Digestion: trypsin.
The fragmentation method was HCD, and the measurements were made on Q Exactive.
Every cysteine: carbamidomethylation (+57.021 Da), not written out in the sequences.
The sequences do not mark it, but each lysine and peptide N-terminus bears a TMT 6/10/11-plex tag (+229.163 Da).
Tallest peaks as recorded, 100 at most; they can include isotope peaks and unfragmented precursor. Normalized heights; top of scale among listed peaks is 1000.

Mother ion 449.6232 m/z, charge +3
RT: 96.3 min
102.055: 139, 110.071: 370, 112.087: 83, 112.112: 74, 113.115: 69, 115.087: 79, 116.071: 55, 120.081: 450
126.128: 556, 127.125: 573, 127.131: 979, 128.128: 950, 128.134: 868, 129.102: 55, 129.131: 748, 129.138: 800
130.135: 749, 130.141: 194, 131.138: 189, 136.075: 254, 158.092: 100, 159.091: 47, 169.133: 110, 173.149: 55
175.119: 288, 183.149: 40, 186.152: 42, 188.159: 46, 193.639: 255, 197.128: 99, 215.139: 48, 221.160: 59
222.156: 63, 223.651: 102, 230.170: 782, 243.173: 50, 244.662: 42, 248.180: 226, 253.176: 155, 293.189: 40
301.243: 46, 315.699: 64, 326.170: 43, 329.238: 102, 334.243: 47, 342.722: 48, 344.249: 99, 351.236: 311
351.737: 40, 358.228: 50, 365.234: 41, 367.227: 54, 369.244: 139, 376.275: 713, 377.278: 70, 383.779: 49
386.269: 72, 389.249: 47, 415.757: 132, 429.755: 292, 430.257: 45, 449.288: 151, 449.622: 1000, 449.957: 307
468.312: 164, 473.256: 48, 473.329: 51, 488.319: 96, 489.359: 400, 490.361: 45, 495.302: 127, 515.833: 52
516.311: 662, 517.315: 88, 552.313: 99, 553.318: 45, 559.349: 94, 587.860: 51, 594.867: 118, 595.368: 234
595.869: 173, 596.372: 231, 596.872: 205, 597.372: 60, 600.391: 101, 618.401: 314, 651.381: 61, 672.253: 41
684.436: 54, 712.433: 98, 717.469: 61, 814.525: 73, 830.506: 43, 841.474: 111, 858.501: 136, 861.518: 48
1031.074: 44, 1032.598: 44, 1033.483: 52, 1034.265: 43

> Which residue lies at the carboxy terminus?
That is lysine (K).

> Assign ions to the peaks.
| m/z | ion |
|---|---|
| 449.622 | prec^3 |
| 127.131 | reporter ion |
| 128.128 | reporter ion |
| 128.134 | reporter ion |
| 129.138 | reporter ion |
| 230.170 | cleaved tag |
| 130.135 | reporter ion |
| 129.131 | reporter ion |
| 376.275 | y1 |
| 516.311 | b2-NH3 |
| 127.125 | reporter ion |
| 126.128 | reporter ion |
| 120.081 | imm. F |
| 489.359 | y2 |
| 618.401 | y3 |
| 449.957 | prec^3 13C |
| 429.755 | b5^2 |
| 193.639 | b1^2 |
| 130.141 | reporter ion |
| 131.138 | reporter ion |
| 102.055 | imm. E |
| 858.501 | b5 |
| 841.474 | b5-NH3 |
| 600.391 | y3-H2O |
| 712.433 | b4-NH3 |
| 517.315 | b2-NH3 13C |
| 112.087 | imm. R-NH3 |
| 814.525 | y5 |
| 386.269 | b1 |
| 377.278 | y1 13C |
| 315.699 | b3^2 |
| 717.469 | y4 |
| 490.361 | y2 13C |
| 430.257 | b5^2 13C |
| 830.506 | a5 |
| 326.170 | internal-PVE |
| 365.234 | b4^2 |

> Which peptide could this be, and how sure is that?
RFPVEIK - 0.99

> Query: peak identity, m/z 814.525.
What appears at m/z 814.525 is y5, namely the last 5 residues (PVEIK), charge 1+.